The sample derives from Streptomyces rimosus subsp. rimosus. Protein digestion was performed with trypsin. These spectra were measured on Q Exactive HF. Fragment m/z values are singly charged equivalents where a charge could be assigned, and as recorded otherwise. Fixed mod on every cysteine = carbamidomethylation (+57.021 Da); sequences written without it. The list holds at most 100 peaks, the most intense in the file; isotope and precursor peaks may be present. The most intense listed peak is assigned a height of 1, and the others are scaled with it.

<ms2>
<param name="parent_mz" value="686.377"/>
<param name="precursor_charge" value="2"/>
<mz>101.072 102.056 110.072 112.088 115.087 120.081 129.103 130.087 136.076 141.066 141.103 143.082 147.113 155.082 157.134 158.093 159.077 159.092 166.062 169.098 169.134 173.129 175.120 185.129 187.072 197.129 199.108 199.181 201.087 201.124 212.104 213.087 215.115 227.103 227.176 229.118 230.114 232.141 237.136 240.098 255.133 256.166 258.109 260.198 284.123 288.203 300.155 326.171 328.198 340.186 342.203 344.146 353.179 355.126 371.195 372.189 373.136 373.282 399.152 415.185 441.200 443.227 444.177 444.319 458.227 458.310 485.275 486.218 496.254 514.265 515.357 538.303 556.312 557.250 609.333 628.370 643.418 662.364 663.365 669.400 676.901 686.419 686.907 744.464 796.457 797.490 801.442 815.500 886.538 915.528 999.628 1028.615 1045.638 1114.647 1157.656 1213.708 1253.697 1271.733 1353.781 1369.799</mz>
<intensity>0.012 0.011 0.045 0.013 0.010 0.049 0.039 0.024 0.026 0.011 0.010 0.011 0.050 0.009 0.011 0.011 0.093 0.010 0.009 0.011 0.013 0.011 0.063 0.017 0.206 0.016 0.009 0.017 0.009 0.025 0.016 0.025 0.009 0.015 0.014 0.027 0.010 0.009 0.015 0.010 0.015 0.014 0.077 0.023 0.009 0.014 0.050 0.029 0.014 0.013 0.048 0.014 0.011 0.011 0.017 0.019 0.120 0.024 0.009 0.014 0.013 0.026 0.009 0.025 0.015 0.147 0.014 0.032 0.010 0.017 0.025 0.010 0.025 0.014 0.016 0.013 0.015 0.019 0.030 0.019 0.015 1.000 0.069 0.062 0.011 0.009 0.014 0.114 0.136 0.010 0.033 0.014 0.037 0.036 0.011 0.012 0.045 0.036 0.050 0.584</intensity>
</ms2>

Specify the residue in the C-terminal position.
Residue: lysine (K).

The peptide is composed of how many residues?
14 residues in total.

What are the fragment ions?
immonium Q at 101.072; y1-H2O at 129.103; y1-NH3 at 130.087; y1 at 147.113; a2 at 159.077; b2 at 187.072; a3 at 230.114; b3-H2O at 240.098; int LAA at 256.166; b3 at 258.109; y2 at 260.198; int ADL at 300.155; b4-H2O at 355.126; int AADL at 371.195; int AATQ at 372.189; b4 at 373.136; y3 at 373.282; y4 at 444.319; a5 at 458.227; b5 at 486.218; y5 at 515.357; y6 at 643.418; y7 at 744.464; y8-H2O at 797.490; y8 at 815.500; y9 at 886.538; y10 at 999.628; y11 at 1114.647

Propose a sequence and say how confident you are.
DAADLAATQAALIK
Conf.: 0.99
Competing matches: n/a

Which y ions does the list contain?
y1, y2, y3, y4, y5, y6, y7, y8, y9, y10 and y11.

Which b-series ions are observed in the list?
b2, b3, b4 and b5.

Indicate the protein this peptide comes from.
Cytidylate kinase (cmk, A0ABY3ZAQ7), residues 174 to 187.

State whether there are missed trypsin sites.
Missed cleavages: none.